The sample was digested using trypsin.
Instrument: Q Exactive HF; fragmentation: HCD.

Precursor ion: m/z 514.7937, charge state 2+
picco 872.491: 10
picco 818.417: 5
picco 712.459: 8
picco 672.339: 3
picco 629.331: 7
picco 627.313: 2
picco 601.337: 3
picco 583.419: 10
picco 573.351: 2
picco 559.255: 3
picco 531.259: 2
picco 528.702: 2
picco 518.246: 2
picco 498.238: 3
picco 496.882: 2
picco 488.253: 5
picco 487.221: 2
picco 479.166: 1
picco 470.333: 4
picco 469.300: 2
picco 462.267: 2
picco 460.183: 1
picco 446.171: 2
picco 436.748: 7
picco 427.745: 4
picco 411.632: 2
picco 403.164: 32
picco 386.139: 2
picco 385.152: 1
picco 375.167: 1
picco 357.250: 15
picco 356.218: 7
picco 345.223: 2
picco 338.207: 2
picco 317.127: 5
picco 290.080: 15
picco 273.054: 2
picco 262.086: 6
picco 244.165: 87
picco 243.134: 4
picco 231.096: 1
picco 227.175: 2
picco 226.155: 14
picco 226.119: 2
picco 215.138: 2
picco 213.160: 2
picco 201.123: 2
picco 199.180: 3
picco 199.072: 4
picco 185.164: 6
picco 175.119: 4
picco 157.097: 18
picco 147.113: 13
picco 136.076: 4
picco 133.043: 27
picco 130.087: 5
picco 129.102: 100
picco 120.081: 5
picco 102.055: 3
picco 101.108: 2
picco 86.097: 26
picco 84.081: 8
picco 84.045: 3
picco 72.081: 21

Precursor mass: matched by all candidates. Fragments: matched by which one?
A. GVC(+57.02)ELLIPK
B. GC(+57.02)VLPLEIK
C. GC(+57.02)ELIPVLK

A.

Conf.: 99%
Labelled peaks: 72.081: V immonium | 84.045: E-H2O immonium | 84.081: K-NH3 immonium | 86.097: L/I immonium | 101.108: K immonium | 102.055: E immonium | 129.102: a2 | 130.087: y1-NH3 | 133.043: C(cam) immonium | 147.113: y1 | 157.097: b2 | 199.180: internal LL-CO | 215.138: internal EL-CO | 226.155: y2-H2O | 227.175: internal LL | 243.134: internal EL | 244.165: y2 | 262.086: internal C(+57.02)E-CO | 290.080: internal C(+57.02)E | 317.127: b3 | 338.207: internal ELL-H2O | 356.218: internal ELL | 357.250: y3 | 385.152: internal C(+57.02)EL-H2O | 403.164: internal C(+57.02)EL | 427.745: y7-H2O 2+ | 436.748: y7 2+ | 446.171: b4 | 469.300: internal ELLI | 470.333: y4 | 531.259: a5 | 559.255: b5 | 583.419: y5 | 672.339: b6 | 712.459: y6 | 872.491: y7